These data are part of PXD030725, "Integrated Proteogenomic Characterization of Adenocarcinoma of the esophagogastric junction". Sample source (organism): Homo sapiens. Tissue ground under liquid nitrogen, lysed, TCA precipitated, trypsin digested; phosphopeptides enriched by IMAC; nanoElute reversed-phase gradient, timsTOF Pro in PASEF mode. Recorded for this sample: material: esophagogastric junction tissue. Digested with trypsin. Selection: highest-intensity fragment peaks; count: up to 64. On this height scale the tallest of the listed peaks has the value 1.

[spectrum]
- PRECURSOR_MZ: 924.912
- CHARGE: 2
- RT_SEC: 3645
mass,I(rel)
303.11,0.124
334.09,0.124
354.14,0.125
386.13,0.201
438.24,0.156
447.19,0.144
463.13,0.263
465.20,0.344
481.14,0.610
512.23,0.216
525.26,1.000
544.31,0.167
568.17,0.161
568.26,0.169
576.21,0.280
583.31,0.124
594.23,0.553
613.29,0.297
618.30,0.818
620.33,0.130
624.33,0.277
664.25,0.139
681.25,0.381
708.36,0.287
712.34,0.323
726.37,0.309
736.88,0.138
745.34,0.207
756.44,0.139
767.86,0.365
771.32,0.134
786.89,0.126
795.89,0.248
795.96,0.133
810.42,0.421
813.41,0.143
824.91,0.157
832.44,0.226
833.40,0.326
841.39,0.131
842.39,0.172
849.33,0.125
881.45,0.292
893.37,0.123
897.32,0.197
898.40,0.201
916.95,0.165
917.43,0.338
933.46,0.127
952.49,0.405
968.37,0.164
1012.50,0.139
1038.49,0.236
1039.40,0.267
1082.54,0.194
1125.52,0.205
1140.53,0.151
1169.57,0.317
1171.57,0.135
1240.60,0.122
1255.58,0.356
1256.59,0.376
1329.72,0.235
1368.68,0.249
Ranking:
- M[+15.9949]DSMLSSEAAWVSQYK (medium)
- MDSM[+15.9949]LSSEAAWVSQYK (very low)
The fragments leave the site open.
Protein match: RAD50-interacting protein 1 (RINT1, Q6NUQ1)
Position in protein: 450-465
Observed mass: 1847.809 Da
Fragment annotation (top candidate):
525.26 y4
481.14 b4
594.23 b5
810.42 y6
952.49 y8
681.25 b6
1256.59 y11 isotope
1255.58 y11
881.45 y7
576.21 b5-H2O
624.33 y5
1039.40 b10
463.13 b4-H2O
1368.68 y12
897.32 b8
842.39 y15-H2O 2+
968.37 b9
438.24 y3
447.19 internal DSML